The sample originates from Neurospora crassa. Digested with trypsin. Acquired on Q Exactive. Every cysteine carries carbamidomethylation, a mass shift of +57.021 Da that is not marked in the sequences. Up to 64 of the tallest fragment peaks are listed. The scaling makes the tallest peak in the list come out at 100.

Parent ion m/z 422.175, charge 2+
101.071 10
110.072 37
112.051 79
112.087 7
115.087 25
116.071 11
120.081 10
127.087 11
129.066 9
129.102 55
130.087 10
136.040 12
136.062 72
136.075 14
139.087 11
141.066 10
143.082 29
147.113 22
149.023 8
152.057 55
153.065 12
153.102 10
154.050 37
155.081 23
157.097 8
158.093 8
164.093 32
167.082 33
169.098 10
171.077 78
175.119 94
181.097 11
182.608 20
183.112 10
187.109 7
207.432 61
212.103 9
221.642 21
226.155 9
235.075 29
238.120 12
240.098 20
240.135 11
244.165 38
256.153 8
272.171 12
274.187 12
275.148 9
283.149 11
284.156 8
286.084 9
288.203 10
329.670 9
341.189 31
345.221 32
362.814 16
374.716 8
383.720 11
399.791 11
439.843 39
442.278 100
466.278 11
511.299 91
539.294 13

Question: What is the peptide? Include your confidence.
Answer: SM[+15.9949]S[+79.9663]PAVR
Estimated confidence: 99%

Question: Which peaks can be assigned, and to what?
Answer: 112.087 (immonium R-NH3); 158.093 (y1-NH3); 171.077 (b2-CH4SO); 175.119 (y1); 221.642 (y4++); 235.075 (b2); 256.153 (y5-H3PO4++); 274.187 (y2); 329.670 (y6-H3PO4++); 345.221 (y3); 442.278 (y4); 511.299 (y5-H3PO4)

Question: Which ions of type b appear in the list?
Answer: b2.

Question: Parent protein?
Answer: dynamin GTPase (NCU09808, Q7SDJ3), residues 588 to 594.

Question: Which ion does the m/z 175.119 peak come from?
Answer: m/z 175.119, ion y1, the last residue (R), charge 1+.